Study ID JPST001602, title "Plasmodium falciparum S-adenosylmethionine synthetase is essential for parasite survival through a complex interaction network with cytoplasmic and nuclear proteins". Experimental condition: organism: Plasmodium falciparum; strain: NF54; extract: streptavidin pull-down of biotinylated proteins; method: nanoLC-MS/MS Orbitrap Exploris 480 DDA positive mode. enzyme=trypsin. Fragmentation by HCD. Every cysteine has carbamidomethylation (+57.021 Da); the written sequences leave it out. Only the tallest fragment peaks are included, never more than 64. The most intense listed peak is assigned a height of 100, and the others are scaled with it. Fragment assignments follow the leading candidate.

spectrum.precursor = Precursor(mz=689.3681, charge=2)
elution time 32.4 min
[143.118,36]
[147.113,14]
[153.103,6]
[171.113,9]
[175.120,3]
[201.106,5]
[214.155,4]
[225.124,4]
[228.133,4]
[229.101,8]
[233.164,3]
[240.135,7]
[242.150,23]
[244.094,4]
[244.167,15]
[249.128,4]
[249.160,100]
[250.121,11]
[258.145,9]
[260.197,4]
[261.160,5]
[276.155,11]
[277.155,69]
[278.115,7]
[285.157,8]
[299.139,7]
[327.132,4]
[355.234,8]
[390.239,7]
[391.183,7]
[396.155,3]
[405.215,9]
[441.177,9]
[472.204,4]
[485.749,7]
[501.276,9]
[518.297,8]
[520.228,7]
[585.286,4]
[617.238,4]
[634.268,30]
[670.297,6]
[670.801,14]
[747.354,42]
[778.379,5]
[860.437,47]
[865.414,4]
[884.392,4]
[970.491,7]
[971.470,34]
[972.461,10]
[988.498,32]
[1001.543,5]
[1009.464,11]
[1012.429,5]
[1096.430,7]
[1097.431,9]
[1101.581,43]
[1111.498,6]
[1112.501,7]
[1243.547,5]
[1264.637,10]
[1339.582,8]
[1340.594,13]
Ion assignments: a2 (249.160) | b2 (277.155) | y7 (860.437) | y9 (1101.581) | y6 (747.354) | y8-NH3 (971.470) | y8 (988.498) | y5 (634.268) | int(IQ) (242.150) | y1 (147.113) | y2 (276.155) | y10 (1264.637) | int(YIQ) (405.215) | b4-NH3 (501.276) | y2-H2O (258.145) | b4 (518.297) | int(IQL) (355.234) | y3 (391.183) | y8-H2O (970.491) | y4 (520.228) | b3 (390.239) | y8-H2O^2 (485.749) | y5-NH3 (617.238) | int(NE) (244.094) | int(IQ-CO) (214.155) | int(LN) (228.133) | int(LNED) (472.204)
Assignment: IYIQLLNEDEK (very high)
Precursor mass error: +2.1 ppm
Explained intensity: 66%
Order not fixed by the main ion series: none
Apparently also in the isolation window: GLNYYLPMVEEDEHEPK, 3+, precursor 688.32. Ions: b2 (171.113) | y2 (244.167) | b3 (285.157) | y8 (1012.429) | y9 (1111.498) | y11 (1339.582)